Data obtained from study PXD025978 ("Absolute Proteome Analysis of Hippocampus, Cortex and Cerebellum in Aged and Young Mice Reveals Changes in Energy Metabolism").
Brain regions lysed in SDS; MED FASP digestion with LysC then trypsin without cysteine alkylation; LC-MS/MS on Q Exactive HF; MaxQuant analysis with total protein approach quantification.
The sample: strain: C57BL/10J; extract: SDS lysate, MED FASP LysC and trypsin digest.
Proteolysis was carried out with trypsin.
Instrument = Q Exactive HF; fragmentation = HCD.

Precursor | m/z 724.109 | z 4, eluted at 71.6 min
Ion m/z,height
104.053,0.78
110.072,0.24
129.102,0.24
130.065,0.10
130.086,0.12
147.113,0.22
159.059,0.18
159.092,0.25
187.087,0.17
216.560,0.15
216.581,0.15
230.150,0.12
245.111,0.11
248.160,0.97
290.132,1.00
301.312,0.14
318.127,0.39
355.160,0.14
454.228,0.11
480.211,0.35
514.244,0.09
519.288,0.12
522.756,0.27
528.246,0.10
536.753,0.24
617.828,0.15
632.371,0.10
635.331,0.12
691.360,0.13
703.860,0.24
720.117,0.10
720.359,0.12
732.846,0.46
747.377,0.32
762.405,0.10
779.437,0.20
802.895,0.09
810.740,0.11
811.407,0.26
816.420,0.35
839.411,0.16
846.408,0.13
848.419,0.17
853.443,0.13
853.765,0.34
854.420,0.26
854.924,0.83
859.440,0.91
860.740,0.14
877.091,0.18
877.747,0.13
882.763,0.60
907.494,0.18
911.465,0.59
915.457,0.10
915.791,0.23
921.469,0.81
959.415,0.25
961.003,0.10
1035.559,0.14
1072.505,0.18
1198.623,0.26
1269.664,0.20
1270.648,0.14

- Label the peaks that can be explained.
  147.113 y1; 248.160 y2; 519.288 y4; 632.371 y5; 779.437 y6; 907.494 y7; 1035.559 y8; 1198.623 y9; 1269.664 y10; 635.331 y10^2+; 703.860 y11^2+; 747.377 y12^2+; 811.407 y13^2+; 854.924 y14^2+; 911.465 y15^2+; 816.420 y20^3+; 859.440 y21^3+; 921.469 y22^3+; 318.127 b2; 959.415 b7; 480.211 b7^2+; 1072.505 b8; 536.753 b8^2+; 882.763 b21^3+; 129.102 y1-18; 130.086 y1-17; 230.150 y2-18; 802.895 y13-17^2+; 846.408 y14-17^2+; 290.132 a2; 104.053 immonium M; 110.072 immonium H; 159.092 immonium W

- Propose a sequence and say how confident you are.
  MWENRQNLLSQSHAYQQFLRDTK (high)

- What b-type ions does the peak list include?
  b2, b7, b8 and b21.

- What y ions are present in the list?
  y1, y2, y4, y5, y6, y7, y8, y9, y10, y11, y12, y13, y14, y15, y20, y21 and y22.

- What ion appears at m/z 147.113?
  m/z: 147.113 | Ion: y1 | Description: the last residue (K), charge 1+

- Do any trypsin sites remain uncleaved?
  The missed-cleavage count is 2, with no cut after R5 and R20.